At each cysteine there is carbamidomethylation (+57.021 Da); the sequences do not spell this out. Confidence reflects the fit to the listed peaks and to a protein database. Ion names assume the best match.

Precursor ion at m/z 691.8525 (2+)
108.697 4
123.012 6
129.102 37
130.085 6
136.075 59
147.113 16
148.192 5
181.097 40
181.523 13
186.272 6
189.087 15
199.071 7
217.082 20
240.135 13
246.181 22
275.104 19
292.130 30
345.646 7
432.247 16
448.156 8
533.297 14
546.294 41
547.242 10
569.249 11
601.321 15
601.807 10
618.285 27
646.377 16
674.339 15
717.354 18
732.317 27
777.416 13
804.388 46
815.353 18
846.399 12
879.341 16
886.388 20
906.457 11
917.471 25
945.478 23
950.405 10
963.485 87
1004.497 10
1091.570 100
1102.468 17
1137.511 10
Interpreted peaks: 129.102 -> y1-H2O+; 130.085 -> y1-NH3+; 136.075 -> immonium Y; 147.113 -> y1+; 246.181 -> y2+; 275.104 -> b2-NH3+; 292.130 -> b2+; 432.247 -> y4+; 533.297 -> y5+; 546.294 -> y10++; 601.321 -> y11-H2O++; 601.807 -> y11-NH3++; 646.377 -> y6+; 777.416 -> y7+; 906.457 -> y8+; 945.478 -> y9-H2O+; 963.485 -> y9+; 1091.570 -> y10+; 1137.511 -> b10+
Putative peptide: YQKGEMLTGEVK
Estimated confidence: confident, 99%
Runners-up: none
Cleavages seen: 9 of 11
Precursor neutral mass: 1381.690 Da

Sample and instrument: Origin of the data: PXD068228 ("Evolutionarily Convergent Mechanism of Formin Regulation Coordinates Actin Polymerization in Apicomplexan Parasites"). Sample: Toxoplasma gondii ME49. Sample conditions: strain: ME49; extract: in-gel tryptic digest. For digestion, trypsin was used. Analysis was carried out on Orbitrap Eclipse.